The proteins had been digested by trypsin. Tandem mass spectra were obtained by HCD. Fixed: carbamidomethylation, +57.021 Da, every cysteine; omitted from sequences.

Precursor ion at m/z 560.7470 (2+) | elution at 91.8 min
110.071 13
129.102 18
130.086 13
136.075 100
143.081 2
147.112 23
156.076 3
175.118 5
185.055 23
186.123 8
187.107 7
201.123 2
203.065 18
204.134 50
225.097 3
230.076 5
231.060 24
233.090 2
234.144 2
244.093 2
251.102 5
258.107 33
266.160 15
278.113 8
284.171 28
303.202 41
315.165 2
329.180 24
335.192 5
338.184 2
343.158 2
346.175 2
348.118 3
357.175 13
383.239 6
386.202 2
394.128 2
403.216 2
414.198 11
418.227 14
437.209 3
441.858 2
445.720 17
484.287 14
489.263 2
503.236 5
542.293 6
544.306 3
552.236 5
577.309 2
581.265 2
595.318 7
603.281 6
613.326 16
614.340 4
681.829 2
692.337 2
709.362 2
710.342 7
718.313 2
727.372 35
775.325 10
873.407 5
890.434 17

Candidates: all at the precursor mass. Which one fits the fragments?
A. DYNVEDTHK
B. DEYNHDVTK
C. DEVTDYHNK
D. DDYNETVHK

D = DDYNETVHK. For the b and y ions, the match counts are 3 for A, 3 for B, 2 for C and 11 for D.

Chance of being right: 99%
Fragment matches: 136.075 Imm-Y, 727.372 y6, 284.171 y2, 231.060 b2, 147.112 y1, 203.065 a2, 129.102 y1-H2O, 890.434 y7, 445.720 y7++, 613.326 y5, 266.160 y2-H2O, 484.287 y4, 110.071 Imm-H, 130.086 y1-NH3, 278.113 int. YN, 595.318 y5-H2O, 710.342 y6-NH3, 383.239 y3, 503.236 y8++, 552.236 precursor-NH3++, 873.407 y7-NH3, 437.209 y7-NH3++, 244.093 int. NE, 394.128 b3, 338.184 int. TVH, 201.123 int. TV, 709.362 y6-H2O